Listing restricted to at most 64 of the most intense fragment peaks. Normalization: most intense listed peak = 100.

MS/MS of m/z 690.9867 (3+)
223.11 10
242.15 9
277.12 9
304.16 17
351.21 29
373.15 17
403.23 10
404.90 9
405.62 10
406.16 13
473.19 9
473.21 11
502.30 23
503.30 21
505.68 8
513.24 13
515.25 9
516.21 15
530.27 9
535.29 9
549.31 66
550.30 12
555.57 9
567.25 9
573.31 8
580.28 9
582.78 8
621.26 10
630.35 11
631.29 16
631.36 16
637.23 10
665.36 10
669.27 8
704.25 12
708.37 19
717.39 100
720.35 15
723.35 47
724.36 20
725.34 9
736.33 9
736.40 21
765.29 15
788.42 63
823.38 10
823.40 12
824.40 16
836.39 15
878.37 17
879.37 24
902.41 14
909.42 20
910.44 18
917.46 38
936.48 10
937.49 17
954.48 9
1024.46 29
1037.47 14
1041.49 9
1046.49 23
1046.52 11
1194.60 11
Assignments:
* 304.16 = y2
* 403.23 = y3
* 502.30 = y4
* 630.35 = y5
* 717.39 = y6
* 788.42 = y7
* 917.46 = y8
* 1046.52 = y9
* 637.23 = b5
* 765.29 = b6
* 878.37 = b7
* 515.25 = y9-NH3²⁺
* 406.16 = int(FEE)
Peptide candidates:
- AEDC[Propionamide]FQLFEEASQVVER [confident, 99%]
Chemical formula: C89H135N23O32S | Calculated mass: 2069.9364 Da | Precursor error: +0.9 ppm | Cleavages seen: 11 of 16 | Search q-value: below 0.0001 | From protein: Nesprin-1 (SYNE1, Q8NF91) | Protein's organism: Homo sapiens | Measured neutral mass: 2069.938 Da

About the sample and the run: Taxonomy: Homo sapiens. Experimental condition: material: cerebral cortex; clinical group: chronic traumatic encephalopathy; extract: sarkosyl-insoluble fraction. Digestion protease: trypsin. Acquisition instrument: timsTOF Pro.